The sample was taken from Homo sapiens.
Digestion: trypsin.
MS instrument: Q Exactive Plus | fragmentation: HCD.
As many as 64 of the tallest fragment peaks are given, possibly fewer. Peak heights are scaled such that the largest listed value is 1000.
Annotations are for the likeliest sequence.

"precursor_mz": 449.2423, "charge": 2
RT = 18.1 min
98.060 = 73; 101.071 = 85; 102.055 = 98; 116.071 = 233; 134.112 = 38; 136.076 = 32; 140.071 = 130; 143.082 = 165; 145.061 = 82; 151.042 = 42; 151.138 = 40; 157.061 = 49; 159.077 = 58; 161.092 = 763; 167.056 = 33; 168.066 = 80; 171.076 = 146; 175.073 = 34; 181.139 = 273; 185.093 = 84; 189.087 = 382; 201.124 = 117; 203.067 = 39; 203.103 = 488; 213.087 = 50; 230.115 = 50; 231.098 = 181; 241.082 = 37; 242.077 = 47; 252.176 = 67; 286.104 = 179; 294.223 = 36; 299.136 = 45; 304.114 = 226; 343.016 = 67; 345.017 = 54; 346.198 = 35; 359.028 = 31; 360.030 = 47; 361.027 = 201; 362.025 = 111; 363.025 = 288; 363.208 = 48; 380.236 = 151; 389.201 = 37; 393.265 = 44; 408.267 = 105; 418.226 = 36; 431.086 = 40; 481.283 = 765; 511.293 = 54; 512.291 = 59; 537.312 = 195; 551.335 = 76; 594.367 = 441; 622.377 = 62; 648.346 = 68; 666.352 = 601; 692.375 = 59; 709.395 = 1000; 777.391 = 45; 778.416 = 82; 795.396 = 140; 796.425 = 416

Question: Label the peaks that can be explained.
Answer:
101.071  imm. Q
161.092  a2+
171.076  b2-H2O+
175.073  SD-CO internal
181.139  y1+
189.087  b2+
203.067  SD internal
230.115  TQ internal
252.176  y2+
286.104  b3-H2O+
304.114  b3+
346.198  y6-H2O++
363.208  y3-NH3+
380.236  y3+
481.283  y4+
594.367  y5+
692.375  y6-NH3+
709.395  y6+
778.416  y7-H2O+
796.425  y7+

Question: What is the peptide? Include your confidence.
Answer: TSDITQAR(+6) (confidence 0.99)